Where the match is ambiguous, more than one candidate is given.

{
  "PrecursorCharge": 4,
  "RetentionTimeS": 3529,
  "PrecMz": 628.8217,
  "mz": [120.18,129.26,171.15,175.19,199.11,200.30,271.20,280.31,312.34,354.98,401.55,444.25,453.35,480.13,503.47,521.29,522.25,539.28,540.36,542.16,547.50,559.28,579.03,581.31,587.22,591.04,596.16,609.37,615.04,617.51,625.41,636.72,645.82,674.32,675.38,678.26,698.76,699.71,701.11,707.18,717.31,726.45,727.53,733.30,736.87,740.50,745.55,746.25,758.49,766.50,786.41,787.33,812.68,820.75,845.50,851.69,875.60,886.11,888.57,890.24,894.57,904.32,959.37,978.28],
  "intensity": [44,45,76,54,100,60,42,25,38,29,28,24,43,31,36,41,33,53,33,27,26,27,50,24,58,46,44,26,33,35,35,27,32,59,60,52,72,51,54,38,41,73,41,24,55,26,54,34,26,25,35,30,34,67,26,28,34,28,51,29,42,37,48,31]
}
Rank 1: VVVKDGQPTVAQVMTATLSC[+57.0215]DHR - very strong
Elemental formula: C105H178N32O35S2
Monoisotopic mass: 2511.2574 Da
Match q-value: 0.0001
Neutral mass: 2511.258 Da
Identified fragments: b_2 at 199.11 | a_2 at 171.15 | b_7 at 726.45 | y_5 at 674.32 | y_4 at 587.22 | y_1 at 175.19 | y_13^2 at 745.55 | y_7 at 888.57 | y_8 at 959.37 | b_5^2 at 271.20 | b_7 M+1 at 727.53 | y_2 at 312.34 | y_11^2 at 645.82 | y_6 at 787.33 | y_15^2 at 845.50 | b_3-H2O at 280.31 | b_6-NH3 at 581.31

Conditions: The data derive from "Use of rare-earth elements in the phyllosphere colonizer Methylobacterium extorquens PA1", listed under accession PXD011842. Taxonomy: Methylorubrum extorquens PA1. The sample: strain: PA1; material: bacterial cells. For digestion, trypsin was used. MS instrument: Orbitrap Fusion | fragmentation: HCD. Expect fragment mass errors of up to 0.5 m/z.